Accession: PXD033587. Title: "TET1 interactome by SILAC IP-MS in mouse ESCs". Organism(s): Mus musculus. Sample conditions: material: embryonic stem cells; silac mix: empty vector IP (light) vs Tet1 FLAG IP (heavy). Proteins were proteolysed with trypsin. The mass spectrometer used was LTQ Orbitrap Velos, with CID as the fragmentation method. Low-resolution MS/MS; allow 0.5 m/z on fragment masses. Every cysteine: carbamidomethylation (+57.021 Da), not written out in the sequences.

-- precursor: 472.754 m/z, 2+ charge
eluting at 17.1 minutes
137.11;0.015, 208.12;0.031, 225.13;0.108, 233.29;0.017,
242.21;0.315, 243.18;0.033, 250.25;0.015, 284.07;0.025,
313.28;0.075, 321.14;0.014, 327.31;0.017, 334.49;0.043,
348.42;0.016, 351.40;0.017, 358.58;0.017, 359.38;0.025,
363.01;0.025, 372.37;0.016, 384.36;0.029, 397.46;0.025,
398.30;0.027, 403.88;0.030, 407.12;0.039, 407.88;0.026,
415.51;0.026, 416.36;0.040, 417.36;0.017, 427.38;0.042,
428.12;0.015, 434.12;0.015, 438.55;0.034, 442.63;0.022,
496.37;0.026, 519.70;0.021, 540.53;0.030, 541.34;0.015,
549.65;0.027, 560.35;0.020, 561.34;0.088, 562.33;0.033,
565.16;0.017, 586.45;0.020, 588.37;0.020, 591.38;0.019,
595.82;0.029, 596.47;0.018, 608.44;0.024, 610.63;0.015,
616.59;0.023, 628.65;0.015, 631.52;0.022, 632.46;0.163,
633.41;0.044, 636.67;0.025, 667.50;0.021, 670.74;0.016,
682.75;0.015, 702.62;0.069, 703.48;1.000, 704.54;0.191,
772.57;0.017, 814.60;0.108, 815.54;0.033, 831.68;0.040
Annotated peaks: 327.31 is y3; 398.30 is y4; 561.34 is y5; 632.46 is y6; 703.48 is y7; 416.36 is y8++; 242.21 is b2; 313.28 is b3; 384.36 is b4; 814.60 is y8-NH3; 225.13 is b2-NH3; 562.33 is y5 iso1; 633.41 is y6 iso1; 704.54 is y7 iso1; 815.54 is y8-NH3 iso1
ID: LQAAYAGDK[+8.0142]
Confidence in the match: 99%
Alternative assignments: none
Theoretical neutral mass: 943.4854 Da
Share of listed intensity explained: 66%
Cleavages seen: 6 of 8
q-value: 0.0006
Protein: Spectrin beta chain, non-erythrocytic 1 (Sptbn1, Q62261)
Species: Mus musculus
Order not shown by the fragments: G7-K9